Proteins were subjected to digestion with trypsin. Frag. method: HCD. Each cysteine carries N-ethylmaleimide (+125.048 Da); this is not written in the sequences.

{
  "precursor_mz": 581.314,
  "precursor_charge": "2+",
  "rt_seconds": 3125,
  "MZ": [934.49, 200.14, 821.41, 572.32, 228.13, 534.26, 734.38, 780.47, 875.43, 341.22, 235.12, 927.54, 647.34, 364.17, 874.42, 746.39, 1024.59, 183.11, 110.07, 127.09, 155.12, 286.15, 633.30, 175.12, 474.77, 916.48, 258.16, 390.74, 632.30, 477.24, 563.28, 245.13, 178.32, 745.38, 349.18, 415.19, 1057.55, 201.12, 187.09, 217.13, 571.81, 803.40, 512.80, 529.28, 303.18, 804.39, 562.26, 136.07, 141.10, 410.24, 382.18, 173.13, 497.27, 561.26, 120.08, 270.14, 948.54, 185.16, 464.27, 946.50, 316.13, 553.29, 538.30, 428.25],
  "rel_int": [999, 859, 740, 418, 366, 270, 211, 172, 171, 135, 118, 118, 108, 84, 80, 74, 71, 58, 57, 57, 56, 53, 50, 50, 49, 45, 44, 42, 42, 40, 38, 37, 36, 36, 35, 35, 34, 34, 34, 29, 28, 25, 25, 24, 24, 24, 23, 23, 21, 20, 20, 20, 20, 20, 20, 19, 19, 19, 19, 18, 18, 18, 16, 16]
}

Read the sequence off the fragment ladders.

The precursor at m/z 581.314 with charge 2+ has a neutral mass of 1160.613 Da.

y series, read from the C-terminus, starting from water plus a proton (19.018):
y1 175.12: +156.10 = R
y3 349.18: +174.06 = tentatively S + S
y4 477.24: +128.06 = Q
y5 534.26: +57.02 = G
y6 647.34: +113.08 = L/I
y7 734.38: +87.04 = S
y8 821.41: +87.03 = S
y9 934.49: +113.08 = L/I
Beyond the last y ion, up to the whole peptide (MH+): 227.13 = a gap consistent with A + R, or L/I + N, or Q + V

Start at 1.007 (a proton) and follow the b series from the N-terminus:
b2 228.13: +227.12 = a gap consistent with A + R, or L/I + N, or Q + V
b3 341.22: +113.09 = L/I
b4 428.25: +87.03 = S

The steps fix [227.12]LSSLGQ[174.06]R, where a mass stands for residues that they leave open. Mass does not tell L from I, so L stands for either.

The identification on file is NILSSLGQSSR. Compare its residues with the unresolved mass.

NI accounts for the 227.12 gap (calc. 227.127).
SS accounts for the 174.06 gap (calc. 174.064).
Calculated mass 1160.615 Da; observed 1160.613 Da.

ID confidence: high
Matched peaks:
int(LS-CO): 173.13
y1: 175.12
int(LS-H2O): 183.11
a2: 200.14
int(LS): 201.12
b2: 228.13
b3: 341.22
y3: 349.18
b4-H2O: 410.24
b4: 428.25
y4: 477.24
b5-H2O: 497.27
y5: 534.26
y6: 647.34
y7: 734.38
y8-H2O: 803.40
y8: 821.41
y9-H2O: 916.48
y9: 934.49